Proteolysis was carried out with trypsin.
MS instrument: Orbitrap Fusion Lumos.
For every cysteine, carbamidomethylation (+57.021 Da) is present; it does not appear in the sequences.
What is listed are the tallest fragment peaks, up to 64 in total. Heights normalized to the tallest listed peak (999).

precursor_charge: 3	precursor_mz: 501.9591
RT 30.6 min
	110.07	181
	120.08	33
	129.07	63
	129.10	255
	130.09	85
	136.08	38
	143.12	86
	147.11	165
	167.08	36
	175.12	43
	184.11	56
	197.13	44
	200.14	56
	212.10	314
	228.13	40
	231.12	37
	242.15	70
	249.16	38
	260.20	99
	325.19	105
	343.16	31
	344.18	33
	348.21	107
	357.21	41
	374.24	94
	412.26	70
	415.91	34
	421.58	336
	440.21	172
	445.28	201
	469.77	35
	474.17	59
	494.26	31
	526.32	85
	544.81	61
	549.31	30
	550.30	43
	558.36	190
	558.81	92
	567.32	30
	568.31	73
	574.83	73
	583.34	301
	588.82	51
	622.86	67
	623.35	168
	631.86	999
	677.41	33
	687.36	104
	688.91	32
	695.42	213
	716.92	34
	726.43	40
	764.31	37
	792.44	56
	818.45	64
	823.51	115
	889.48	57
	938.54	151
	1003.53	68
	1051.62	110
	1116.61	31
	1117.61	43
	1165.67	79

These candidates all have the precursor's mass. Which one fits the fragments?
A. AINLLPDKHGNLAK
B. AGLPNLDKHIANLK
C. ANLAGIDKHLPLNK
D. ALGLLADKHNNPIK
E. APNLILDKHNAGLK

B; AGLPNLDKHIANLK.

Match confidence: 99%
Fragment ions: y1 at 147.11, y2 at 260.20, y3 at 374.24, y4 at 445.28, y5 at 558.36, y6 at 695.42, y6^2+ at 348.21, y7 at 823.51, y7^2+ at 412.26, y8 at 938.54, y8^2+ at 469.77, y9 at 1051.62, y9^2+ at 526.32, y10 at 1165.67, y10^2+ at 583.34, y11^2+ at 631.86, y11^3+ at 421.58, y13^2+ at 716.92, b2 at 129.07, b3 at 242.15, y1-H2O at 129.10, y1-NH3 at 130.09, y3-NH3 at 357.21, y10-NH3^2+ at 574.83, y11-H2O^2+ at 622.86, y11-NH3^2+ at 623.35, internal PN-CO at 184.11, internal NL-CO at 200.14, internal PN at 212.10, internal NL at 228.13, internal LPN at 325.19, internal NLD at 343.16, internal PNLD at 440.21, internal PNLDK at 568.31, Imm-H at 110.07